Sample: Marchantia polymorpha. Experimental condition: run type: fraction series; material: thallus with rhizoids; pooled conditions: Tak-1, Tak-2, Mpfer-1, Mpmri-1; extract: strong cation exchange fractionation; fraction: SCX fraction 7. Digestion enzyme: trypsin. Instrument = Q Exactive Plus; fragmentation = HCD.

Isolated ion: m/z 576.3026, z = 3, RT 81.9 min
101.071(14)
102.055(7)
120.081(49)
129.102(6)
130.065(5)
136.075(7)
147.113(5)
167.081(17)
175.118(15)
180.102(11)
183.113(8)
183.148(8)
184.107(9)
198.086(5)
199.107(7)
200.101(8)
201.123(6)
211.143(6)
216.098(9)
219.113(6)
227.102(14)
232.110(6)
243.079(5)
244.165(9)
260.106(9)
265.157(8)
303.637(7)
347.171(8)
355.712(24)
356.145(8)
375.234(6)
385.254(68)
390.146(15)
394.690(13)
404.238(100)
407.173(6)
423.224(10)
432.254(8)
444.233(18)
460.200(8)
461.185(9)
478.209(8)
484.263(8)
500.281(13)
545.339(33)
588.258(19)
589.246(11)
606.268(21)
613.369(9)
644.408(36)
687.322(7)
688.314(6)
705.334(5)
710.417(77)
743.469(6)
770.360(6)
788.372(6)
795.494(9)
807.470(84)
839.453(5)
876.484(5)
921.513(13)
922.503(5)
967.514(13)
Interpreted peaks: 404.238 is y7(2+), 807.470 is y7, 710.417 is y6, 385.254 is y3, 120.081 is Imm-F, 355.712 is y6(2+), 606.268 is b5, 588.258 is b5-H2O, 390.146 is b3-NH3, 175.118 is y1, 101.071 is a1, 921.513 is y8, 500.281 is y4, 589.246 is b5-NH3, 423.224 is int PPID, 613.369 is y5, 260.106 is b2, 216.098 is int TN, 461.185 is b4-NH3, 183.113 is int VT-H2O, 200.101 is int AQ, 478.209 is b4, 183.148 is int PI-CO, 347.171 is int FAQ, 460.200 is b4-H2O, 687.322 is b6-H2O, 788.372 is b7-H2O, 211.143 is int PI, 201.123 is int VT, 407.173 is b3, 232.110 is a2, 219.113 is int FA, 688.314 is b6-NH3, 705.334 is b6, 243.079 is b2-NH3, 198.086 is int TN-H2O
Top hit: QMFAQVTNPPIDPIR (99%)
Modifications: none | Calculated monoisotopic mass: 1725.8872 Da | Error: -0.7 ppm | Share of listed intensity explained: 70% | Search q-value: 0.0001 | Order not shown by the fragments: Q1-M2, P13-I14